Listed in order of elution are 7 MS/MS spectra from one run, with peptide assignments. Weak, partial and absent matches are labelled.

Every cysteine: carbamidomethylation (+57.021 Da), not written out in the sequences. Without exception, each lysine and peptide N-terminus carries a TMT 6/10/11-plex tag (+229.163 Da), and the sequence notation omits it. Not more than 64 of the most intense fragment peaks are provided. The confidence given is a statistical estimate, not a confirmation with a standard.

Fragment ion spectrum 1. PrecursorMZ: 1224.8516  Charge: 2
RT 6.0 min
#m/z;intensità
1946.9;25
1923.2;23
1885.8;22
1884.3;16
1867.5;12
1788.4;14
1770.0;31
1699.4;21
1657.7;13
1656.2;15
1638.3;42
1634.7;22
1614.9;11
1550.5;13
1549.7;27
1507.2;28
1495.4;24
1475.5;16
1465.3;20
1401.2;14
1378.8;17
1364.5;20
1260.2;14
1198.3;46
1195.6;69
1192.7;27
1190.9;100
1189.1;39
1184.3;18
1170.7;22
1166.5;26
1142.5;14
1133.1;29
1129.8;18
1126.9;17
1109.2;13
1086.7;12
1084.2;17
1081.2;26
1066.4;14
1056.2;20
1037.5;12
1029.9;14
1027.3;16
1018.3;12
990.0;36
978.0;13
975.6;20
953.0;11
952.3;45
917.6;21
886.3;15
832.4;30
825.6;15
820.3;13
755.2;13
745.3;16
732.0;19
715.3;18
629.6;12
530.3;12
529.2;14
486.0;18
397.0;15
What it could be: no peptide assigned

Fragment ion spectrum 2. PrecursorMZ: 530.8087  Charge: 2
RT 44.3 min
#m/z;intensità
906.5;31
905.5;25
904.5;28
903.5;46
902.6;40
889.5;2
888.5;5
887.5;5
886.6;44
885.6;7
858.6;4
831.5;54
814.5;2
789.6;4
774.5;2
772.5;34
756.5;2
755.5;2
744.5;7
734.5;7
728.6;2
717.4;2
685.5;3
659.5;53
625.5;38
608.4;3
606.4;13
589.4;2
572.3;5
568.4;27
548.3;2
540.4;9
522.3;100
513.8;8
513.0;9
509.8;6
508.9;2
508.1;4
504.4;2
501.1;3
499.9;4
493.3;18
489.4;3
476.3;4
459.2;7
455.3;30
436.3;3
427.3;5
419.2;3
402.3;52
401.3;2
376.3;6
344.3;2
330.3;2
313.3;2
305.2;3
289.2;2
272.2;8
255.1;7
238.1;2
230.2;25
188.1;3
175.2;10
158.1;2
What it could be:
* PQLGFNR [strong, 90%]
What each peak is:
- y1, 175.2
- y2-NH3, 272.2
- y2, 289.2
- y3-NH3, 419.2
- a2, 427.3
- y3, 436.3
- b2, 455.3
- y4-NH3, 476.3
- y4, 493.3
- parent-H2O^2, 522.3
- a3, 540.4
- b3, 568.4
- y5-NH3, 589.4
- y5, 606.4
- b4-NH3, 608.4
- b4, 625.5
- y6, 734.5
- a5, 744.5
- b5, 772.5
- a6, 858.6
- b6, 886.6
- b6 M+1, 887.5

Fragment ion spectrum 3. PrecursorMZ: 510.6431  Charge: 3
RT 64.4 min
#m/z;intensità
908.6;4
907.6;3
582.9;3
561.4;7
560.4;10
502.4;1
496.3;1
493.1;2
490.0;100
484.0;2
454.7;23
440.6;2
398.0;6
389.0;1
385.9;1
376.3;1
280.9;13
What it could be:
* LAMLTPNSPK [weak, 40%]
What each peak is:
- y3^2, 280.9
- y1, 376.3
- y3, 560.4

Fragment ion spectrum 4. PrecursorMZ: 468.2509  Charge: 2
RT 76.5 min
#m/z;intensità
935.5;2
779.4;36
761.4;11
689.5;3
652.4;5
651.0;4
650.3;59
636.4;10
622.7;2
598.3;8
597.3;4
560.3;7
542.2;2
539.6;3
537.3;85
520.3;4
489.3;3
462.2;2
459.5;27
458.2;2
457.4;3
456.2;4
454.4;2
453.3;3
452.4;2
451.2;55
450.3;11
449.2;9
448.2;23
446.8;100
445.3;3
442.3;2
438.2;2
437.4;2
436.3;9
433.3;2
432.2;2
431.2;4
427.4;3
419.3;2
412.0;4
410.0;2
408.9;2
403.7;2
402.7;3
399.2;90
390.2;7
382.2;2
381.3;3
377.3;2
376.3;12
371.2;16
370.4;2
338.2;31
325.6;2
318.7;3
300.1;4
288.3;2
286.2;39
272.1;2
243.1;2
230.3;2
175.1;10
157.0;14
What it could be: unknown

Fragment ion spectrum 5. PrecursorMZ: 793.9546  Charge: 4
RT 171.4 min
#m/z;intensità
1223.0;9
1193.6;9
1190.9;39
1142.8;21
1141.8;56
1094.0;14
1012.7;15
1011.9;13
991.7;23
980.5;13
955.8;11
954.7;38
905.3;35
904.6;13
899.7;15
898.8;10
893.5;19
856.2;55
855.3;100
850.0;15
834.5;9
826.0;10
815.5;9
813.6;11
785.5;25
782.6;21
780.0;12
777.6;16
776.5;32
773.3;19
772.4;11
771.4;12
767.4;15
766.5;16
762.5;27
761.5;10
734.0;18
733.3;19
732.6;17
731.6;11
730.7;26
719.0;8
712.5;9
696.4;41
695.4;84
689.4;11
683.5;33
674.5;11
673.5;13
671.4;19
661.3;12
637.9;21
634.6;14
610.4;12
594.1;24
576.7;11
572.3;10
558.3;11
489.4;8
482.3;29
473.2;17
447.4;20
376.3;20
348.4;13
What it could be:
* QAEHVPPYDVVPSMRPVVLVGPSLK [strong, 95%]
What each peak is:
- b4^2, 348.4
- y1, 376.3
- y2, 489.4
- b3, 558.3
- y4, 673.5
- b10^2, 683.5
- b4, 695.4
- b4 M+1, 696.4
- y5-H2O, 712.5
- y5, 730.7
- y5 M+1, 731.6
- y14^2, 855.3
- y15^2, 904.6
- y17^2, 1011.9
- y19^2, 1141.8

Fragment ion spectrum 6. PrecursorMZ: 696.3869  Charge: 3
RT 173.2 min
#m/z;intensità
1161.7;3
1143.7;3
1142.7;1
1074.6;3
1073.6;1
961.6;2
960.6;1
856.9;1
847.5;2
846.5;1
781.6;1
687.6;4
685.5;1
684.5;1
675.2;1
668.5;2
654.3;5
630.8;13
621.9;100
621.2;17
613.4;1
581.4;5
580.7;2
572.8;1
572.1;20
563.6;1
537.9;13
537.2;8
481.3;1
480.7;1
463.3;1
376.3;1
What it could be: no reliable match

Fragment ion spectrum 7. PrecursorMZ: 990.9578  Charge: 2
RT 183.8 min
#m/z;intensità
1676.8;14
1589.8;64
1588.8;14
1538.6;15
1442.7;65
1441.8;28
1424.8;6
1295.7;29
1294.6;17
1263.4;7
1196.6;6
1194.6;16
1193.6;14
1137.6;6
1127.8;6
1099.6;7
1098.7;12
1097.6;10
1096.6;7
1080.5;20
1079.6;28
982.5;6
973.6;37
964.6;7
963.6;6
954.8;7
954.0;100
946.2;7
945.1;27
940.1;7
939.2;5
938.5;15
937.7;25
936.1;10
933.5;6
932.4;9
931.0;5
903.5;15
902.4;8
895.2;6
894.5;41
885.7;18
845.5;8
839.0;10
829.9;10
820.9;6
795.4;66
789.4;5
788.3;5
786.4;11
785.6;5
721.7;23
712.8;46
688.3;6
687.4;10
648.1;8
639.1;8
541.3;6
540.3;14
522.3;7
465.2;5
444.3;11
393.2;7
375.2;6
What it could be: unidentified

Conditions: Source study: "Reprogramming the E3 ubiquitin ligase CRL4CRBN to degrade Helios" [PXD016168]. Source species: Homo sapiens. Recorded for this sample: run type: fraction series; strain: Jurkat; material: cells; health: T-cell acute lymphoblastic leukemia cell line; time: 4 hours; tmt channels: vehicle (DMSO) x3, ALV1 1 µM, ALV2 1 µM; fraction: 10. Proteolysis: trypsin. MS2 spectra: CID, acquired on Orbitrap Fusion Lumos. Fragments were measured at unit resolution, so match them within 0.5 m/z.